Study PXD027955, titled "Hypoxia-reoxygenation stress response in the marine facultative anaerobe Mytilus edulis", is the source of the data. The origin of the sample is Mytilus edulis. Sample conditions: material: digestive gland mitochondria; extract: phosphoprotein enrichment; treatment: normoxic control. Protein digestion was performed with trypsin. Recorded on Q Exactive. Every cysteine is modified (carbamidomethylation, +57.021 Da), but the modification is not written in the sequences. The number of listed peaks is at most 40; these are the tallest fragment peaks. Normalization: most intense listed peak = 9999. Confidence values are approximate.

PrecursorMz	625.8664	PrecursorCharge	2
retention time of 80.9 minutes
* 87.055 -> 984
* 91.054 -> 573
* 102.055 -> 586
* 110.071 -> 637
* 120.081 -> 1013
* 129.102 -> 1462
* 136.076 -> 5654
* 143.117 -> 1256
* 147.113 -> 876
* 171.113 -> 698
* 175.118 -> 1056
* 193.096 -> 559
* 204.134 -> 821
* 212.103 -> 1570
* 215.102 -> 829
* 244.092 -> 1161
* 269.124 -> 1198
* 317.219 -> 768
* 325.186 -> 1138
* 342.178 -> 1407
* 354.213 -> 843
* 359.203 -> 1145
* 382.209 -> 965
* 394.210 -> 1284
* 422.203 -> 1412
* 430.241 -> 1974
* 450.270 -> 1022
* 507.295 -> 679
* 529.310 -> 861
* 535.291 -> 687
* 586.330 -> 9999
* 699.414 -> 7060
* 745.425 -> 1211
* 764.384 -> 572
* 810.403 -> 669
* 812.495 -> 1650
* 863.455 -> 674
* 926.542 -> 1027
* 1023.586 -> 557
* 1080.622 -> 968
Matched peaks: imm N (87.055), a2 (143.117), b2 (171.113), y1 (175.118), internal PN (212.103), internal GPN (269.124), b4 (325.186), y3-NH3 (342.178), y3 (359.203), internal LGPN (382.209), b5-NH3 (422.203), y4 (430.241), y5 (529.310), b6-NH3 (535.291), y6 (586.330), y7 (699.414), y8 (812.495), y9 (926.542), y10 (1023.586), y11 (1080.622)
Candidate: GLGPNLIGVAPSR
Reliability: almost certain
Modified residues: none; Formula: C55H95N17O16; Precursor error: +3.2 ppm; Bond coverage: 10 of 12; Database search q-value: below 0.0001; Protein match: SLC25A33_36 (MEDL_47110, A0A8S3TXB3); Order not fixed by the main ion series: G1-L2, P11-S12